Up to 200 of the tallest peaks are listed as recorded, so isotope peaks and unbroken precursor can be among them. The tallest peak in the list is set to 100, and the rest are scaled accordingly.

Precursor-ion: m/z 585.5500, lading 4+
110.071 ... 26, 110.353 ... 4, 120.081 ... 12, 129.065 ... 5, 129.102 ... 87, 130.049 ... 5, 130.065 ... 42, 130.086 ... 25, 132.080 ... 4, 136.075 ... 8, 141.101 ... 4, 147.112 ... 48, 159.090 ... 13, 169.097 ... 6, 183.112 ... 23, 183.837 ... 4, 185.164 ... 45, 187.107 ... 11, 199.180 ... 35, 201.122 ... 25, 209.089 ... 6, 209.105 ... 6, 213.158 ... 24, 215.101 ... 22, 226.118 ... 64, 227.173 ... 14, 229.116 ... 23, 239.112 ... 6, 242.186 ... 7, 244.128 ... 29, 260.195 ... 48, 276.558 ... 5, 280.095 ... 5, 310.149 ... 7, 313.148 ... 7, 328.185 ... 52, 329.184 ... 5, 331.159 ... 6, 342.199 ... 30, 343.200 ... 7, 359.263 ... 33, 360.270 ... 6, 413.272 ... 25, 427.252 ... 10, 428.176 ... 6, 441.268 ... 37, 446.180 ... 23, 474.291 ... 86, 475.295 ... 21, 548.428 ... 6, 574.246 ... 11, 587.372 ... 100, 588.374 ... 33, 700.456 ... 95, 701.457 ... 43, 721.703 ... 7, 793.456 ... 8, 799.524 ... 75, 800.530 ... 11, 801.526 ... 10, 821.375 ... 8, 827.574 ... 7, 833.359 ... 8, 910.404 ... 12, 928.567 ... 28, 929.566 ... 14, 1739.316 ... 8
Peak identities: 147.112 y1, 260.195 y2, 359.263 y3, 474.291 y4, 587.372 y5, 700.456 y6, 799.524 y7, 928.567 y8, 244.128 b2, 331.159 b3, 446.180 b4, 574.246 b6, 910.404 b9, 129.102 y1-H2O, 130.086 y1-NH3, 242.186 y2-H2O, 226.118 b2-H2O, 313.148 b3-H2O, 428.176 b4-H2O, 129.065 int GA, 185.164 int VL-CO, 187.107 int N[Deamidated]V-CO, 199.180 int LI-CO, 201.122 int VE-CO, 213.158 int VL, 215.101 int N[Deamidated]V, 227.173 int LI, 229.116 int VE, 239.112 int HT, 310.149 int AHT, 328.185 int VEV, 342.199 int EVL, 441.268 int VEVL, 110.071 Imm-H, 159.090 Imm-W, 343.200 int EVL M+1, 360.270 y3 M+1, 475.295 y4 M+1, 588.374 y5 M+1, 701.457 y6 M+1, 800.530 y7 M+1, 929.566 y8 M+1
Candidates:
1) DKSDGAQAHTWN[Deamidated]VEVLIDVLK (likely)
2) DKSDGAQ[Deamidated]AHTWNVEVLIDVLK (long shot)
These differ only in where the modification sits.
Protein match: CCR4-NOT transcription complex subunit 1 (CNOT1, A5YKK6)
Location: 326-346
Observed mass: 2338.171 Da

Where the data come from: The sample under study is from Homo sapiens. Proteins were proteolysed with trypsin. The method of fragmentation was HCD.